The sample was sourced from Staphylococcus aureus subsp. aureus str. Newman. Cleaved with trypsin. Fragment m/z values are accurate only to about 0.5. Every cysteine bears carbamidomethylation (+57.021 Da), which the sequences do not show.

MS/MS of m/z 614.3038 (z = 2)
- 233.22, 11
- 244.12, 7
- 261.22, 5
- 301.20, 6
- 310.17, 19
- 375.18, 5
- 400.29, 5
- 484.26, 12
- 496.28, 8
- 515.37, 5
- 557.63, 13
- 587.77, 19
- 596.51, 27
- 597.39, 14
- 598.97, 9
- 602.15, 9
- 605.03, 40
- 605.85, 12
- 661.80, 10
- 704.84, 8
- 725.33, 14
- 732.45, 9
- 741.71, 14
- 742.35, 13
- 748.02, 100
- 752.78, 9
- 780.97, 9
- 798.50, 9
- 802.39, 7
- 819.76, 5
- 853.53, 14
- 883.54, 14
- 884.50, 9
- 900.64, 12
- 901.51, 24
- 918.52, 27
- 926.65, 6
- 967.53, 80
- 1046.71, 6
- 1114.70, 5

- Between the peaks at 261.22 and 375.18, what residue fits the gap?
  The gap equals 113.96 and corresponds to asparagine (N), which has a residue mass of 114.04.

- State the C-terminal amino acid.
  Tyrosine (Y).

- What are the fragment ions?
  {"y(2)": 310.17, "y(4)": 496.28, "y(6)": 725.33, "y(7)": 853.53, "y(8)": 967.53, "y(8)^2": 484.26, "y(9)": 1114.70, "b(2)": 261.22, "b(3)": 375.18, "b(6)": 732.45, "b(8)": 918.52, "b(9)": 1046.71, "b(2)-NH3": 244.12, "b(7)-NH3": 802.39, "b(8)-NH3": 901.51, "a(2)": 233.22, "p-H2O^2": 605.03}

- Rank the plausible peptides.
  LFNQNDSVKY
Probability correct: 99%
Lower-ranked matches: none found

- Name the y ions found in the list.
  y2, y4, y6, y7, y8 and y9.

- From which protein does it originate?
  5-methyltetrahydropteroyltriglutamate--homocysteine methyltransferase (metE, A6QE38), residues 357 to 366.